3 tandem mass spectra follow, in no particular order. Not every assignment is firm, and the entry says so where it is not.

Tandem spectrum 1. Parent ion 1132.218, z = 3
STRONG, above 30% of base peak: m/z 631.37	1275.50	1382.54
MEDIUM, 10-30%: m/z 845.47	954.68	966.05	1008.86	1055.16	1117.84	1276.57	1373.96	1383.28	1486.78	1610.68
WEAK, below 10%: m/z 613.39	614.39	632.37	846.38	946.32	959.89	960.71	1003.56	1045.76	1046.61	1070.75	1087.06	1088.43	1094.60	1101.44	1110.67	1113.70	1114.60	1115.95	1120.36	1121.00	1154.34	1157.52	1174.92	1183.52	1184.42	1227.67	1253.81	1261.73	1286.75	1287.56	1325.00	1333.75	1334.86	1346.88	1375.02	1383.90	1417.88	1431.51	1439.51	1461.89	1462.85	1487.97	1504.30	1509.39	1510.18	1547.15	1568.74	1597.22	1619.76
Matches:
#1 LQEEMLQREEAESTLQSFRQDVDNASLAR with an M+1 precursor [0.20]
#2 LQEEMLQREEAESTLQ(deam)SFRQDVDNASLAR [0.10]
Fragment annotation under the best match:
- y6 or b5, 631.37
- y8, 845.47
- y8 M+1, 846.38
- y17++, 954.68
- y9, 960.71
- y26+++, 1008.86
- b9, 1157.52
- y11-NH3, 1227.67
- y22++, 1261.73
- b21++, 1275.50
- b10, 1286.75
- b10 M+1, 1287.56
- y24++ or b23++, 1382.54
- b12, 1486.78
- b12 M+1, 1487.97
- b28++, 1610.68

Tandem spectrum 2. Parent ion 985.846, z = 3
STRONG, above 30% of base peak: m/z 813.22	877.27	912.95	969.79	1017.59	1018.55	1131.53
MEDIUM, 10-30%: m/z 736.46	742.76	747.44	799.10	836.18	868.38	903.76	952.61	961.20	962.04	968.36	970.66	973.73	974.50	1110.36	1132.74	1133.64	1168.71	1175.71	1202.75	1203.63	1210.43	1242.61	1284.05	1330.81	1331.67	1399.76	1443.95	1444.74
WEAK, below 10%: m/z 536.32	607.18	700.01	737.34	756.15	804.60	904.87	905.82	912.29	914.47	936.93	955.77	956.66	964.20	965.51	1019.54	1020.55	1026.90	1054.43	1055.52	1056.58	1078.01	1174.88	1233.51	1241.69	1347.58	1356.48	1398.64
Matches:
#1 KDQTPGKGTLEDQIIQ(deam)ANPALEAFGNAK [0.45]
#2 KDQTPGKGTLEDQIIQAN(deam)PALEAFGNAK [0.20]
#3 KDQTPGKGTLEDQIIQANPALEAFGNAK with an M+1 precursor [0.15]
#4 KDQTPGKGTLEDQ(deam)IIQANPALEAFGNAK [0.05]
Fragment annotation under the best match:
- y5, 536.32
- y6, 607.18
- b13++, 700.01
- y7, 736.46
- b14-H2O++, 747.44
- b15++, 813.22
- b16++, 877.27
- b17++, 912.95
- y18-H2O++, 956.66
- b18-H2O++, 961.20
- y18++, 965.51
- b18++, 969.79
- y10, 1017.59
- b20++, 1054.43
- y11, 1131.53
- y12, 1202.75
- y12 M+1, 1203.63
- y24++ or a12, 1242.61
- b13, 1398.64

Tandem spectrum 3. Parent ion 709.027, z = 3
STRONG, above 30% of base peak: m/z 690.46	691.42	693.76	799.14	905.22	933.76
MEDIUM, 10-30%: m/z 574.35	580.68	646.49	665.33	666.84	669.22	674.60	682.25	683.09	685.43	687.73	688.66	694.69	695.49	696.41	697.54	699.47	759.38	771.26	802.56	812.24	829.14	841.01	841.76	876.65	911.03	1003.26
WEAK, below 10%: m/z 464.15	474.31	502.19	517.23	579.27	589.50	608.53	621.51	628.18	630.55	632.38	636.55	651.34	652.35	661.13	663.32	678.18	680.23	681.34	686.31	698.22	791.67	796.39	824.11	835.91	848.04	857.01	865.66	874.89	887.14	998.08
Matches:
#1 (cam)-MKNAYEESLDQLETLKR [0.20]
#2 MK(cam)NAYEESLDQLETLKR [0.20]
#3 MKNAYEESLD(cam)QLETLKR [0.10]
#4 MKNAYEESLDQLETLK(cam)R [0.05]
Fragment annotation under the best match:
- b4 or y8++, 502.19
- y4, 517.23
- y5, 646.49
- b5, 665.33
- y6, 759.38
- y14++, 848.04
- y15++, 905.22

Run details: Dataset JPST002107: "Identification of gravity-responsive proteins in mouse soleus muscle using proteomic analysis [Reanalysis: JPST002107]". The sample material stems from Mus musculus. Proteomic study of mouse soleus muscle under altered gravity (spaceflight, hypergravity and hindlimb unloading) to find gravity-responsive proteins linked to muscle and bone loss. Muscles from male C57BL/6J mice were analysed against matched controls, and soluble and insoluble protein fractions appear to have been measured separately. Proteins were subjected to digestion with trypsin. Tandem mass spectra were obtained on LTQ Orbitrap Elite by means of CID fragmentation. Expect fragment mass errors of up to 0.5 m/z.